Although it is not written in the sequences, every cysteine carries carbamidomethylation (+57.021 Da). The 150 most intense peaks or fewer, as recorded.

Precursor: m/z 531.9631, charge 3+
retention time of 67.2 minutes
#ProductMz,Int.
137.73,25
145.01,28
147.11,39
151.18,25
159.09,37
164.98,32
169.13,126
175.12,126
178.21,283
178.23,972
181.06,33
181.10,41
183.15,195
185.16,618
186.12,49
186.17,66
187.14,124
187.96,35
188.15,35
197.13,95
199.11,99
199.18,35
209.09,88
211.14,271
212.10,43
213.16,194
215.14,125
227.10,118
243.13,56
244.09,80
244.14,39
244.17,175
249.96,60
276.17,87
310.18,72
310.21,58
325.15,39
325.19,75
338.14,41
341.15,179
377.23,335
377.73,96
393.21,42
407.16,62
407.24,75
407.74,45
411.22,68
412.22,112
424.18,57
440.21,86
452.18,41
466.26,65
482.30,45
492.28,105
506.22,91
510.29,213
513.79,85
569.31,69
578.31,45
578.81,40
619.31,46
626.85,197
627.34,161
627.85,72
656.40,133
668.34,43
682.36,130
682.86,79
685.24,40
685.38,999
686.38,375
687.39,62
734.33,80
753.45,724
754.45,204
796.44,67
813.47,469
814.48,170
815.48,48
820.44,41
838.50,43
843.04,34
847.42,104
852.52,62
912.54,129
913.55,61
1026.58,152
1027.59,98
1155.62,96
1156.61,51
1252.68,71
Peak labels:
- 685.38: y5
- 185.16: a2
- 813.47: y6
- 686.38: y5 isotope
- 626.85: y10(2+)
- 213.16: b2
- 341.15: int PEN
- 814.48: y6 isotope
- 627.34: y10(2+) isotope
- 1026.58: y8
- 682.36: y11-H2O(2+)
- 912.54: y7
- 175.12: y1
- 1027.59: y8 isotope
- 1155.62: y9
- 440.21: int PENV
- 513.79: y8(2+)
- 682.86: y11-H2O(2+) isotope
- 407.24: y6(2+)
- 325.19: int PNL
- 627.85: y10(2+) 2nd isotope
- 1252.68: y10
- 569.31: y9-H2O(2+)
- 796.44: y6-NH3
- 186.17: a2 isotope
- 687.39: y5 2nd isotope
- 913.55: y7 isotope
- 815.48: y6 2nd isotope
- 407.74: y6(2+) isotope
- 578.31: y9(2+)
- 578.81: y9(2+) isotope
- 159.09: imm W
Best match: VIEPENVKPNLWR (99%)
Chemical formula: C73H116N20O20; Precursor mass error: -0.0 ppm; Bond coverage: 8 of 12; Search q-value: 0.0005; Species: Arabidopsis thaliana; Specificity: one end was not made by the enzyme; Stretches of unproven order: V1-I2, P9-W12

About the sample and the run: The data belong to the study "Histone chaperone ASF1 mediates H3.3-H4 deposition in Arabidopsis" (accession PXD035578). Origin (species): Arabidopsis thaliana. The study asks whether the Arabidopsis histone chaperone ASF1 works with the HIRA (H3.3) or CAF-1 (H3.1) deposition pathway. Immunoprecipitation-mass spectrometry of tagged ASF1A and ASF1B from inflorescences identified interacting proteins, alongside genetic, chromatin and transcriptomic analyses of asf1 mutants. Sample details: strain: Col-0; method: IP-MS, 140 min gradient, Orbitrap. The peptides come from proteins digested with trypsin. The peptide ions were fragmented by HCD.